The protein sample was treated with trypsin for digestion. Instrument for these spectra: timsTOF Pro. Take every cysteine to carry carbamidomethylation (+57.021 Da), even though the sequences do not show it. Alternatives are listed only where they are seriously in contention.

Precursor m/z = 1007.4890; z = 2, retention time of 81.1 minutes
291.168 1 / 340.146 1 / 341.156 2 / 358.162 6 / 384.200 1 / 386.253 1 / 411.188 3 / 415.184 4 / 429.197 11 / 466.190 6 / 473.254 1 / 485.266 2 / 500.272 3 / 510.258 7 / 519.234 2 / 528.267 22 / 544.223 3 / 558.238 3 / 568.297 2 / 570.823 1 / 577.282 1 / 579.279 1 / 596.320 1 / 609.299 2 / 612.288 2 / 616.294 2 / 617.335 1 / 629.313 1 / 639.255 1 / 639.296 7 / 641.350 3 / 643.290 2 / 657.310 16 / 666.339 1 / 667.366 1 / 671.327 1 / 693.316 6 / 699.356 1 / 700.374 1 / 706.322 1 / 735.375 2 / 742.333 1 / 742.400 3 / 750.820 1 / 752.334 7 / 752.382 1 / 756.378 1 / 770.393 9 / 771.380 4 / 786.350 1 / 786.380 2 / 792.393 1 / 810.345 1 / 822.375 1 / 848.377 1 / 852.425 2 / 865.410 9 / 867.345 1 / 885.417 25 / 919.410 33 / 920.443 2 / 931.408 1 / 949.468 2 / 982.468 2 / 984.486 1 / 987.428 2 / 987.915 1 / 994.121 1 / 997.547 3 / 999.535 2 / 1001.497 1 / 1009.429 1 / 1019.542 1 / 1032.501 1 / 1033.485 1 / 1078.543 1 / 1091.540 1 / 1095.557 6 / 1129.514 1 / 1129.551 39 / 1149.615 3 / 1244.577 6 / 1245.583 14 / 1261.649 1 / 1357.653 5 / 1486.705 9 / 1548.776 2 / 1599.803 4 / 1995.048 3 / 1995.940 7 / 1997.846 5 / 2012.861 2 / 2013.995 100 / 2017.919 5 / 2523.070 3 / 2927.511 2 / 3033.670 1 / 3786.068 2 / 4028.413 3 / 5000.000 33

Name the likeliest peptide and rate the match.
ELDAVELDPLPENICMR (0.99)

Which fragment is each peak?
340.146 b3-H2O, 358.162 b3, 411.188 b4-H2O, 415.184 int DAVE, 429.197 b4, 466.190 y3, 500.272 a5, 510.258 b5-H2O, 528.267 b5, 579.279 y4, 629.313 a6, 639.296 b6-H2O, 657.310 b6, 693.316 y5, 742.400 a7, 752.382 b7-H2O, 770.393 b7, 885.417 b8, 919.410 y7, 982.468 b9, 1032.501 y8, 1095.557 b10, 1129.551 y9, 1244.577 y10, 1357.653 y11, 1486.705 y12, 1548.776 b14